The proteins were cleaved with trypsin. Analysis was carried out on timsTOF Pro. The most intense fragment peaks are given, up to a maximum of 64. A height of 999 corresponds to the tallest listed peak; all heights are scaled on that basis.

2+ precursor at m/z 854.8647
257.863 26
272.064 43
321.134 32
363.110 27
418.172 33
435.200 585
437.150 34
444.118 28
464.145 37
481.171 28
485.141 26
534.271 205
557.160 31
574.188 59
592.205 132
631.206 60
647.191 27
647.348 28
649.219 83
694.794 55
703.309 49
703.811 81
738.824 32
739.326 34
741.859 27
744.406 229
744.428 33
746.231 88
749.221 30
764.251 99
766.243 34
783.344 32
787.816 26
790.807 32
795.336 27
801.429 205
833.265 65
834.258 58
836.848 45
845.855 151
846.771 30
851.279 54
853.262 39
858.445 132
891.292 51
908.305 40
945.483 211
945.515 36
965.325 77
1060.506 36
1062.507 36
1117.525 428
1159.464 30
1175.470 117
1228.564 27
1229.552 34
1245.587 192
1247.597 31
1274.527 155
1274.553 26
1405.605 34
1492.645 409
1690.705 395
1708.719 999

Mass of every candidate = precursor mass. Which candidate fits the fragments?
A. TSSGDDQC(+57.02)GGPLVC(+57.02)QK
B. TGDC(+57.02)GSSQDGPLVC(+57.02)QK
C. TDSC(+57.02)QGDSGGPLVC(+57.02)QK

C

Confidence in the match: near certain
Ions assigned: y3+ at 435.200; y4+ at 534.271; y5+ at 647.348; y6+ at 744.406; y7+ at 801.429; y8+ at 858.445; y9+ at 945.483; y10+ at 1060.506; y11+ at 1117.525; y12+ at 1245.587; y13+ at 1405.605; y13++ at 703.309; y14+ at 1492.645; b4+ at 464.145; b5+ at 592.205; b6+ at 649.219; b7+ at 764.251; b8+ at 851.279; b9+ at 908.305; b10+ at 965.325; b12+ at 1175.470; b13+ at 1274.527; y3-NH3+ at 418.172; y12-NH3+ at 1228.564; y13-NH3++ at 694.794; y15-H2O++ at 795.336; b5-H2O+ at 574.188; b6-H2O+ at 631.206; b7-H2O+ at 746.231; b8-H2O+ at 833.265; b8-NH3+ at 834.258; b9-NH3+ at 891.292; prec-H2O++ at 845.855; prec+ at 1708.719; y13++ isotope at 703.811